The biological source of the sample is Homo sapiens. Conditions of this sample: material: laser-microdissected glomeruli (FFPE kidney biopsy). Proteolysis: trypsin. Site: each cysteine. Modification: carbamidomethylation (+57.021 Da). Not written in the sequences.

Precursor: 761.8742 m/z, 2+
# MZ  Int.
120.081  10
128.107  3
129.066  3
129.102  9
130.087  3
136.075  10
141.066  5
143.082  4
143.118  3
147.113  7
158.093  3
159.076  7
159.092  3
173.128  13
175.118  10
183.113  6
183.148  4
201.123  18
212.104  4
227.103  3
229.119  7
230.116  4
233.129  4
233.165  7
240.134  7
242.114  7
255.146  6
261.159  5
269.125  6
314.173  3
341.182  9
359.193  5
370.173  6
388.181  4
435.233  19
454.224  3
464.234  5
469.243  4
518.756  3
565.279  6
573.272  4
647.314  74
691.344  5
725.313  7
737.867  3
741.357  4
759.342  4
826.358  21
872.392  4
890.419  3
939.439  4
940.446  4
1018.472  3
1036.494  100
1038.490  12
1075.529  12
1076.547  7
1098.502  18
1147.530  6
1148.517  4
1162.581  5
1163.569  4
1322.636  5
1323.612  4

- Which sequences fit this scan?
    VTGTQPITCTWMK (99%)

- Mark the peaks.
  y(1)	147.113
y(3)	464.234
y(4)	565.279
y(5)	725.313
y(6)	826.358
y(7)	939.439
y(8)	1036.494
y(8)^2	518.756
y(11)	1322.636
b(2)	201.123
b(4)	359.193
y(1)-H2O	129.102
y(1)-NH3	130.087
y(8)-H2O	1018.472
y(9)-NH3	1147.530
b(2)-H2O	183.113
b(3)-H2O	240.134
b(4)-H2O	341.182
b(5)-H2O	469.243
b(9)-H2O	940.446
a(2)	173.128
int(TG-H2O)	141.066
int(TG)	159.076
int(TQ-H2O)	212.104
int(TQ)	230.116
int(TGTQ)	388.181
int(PITCT)	573.272
W immonium	159.092

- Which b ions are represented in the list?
  b2 and b4.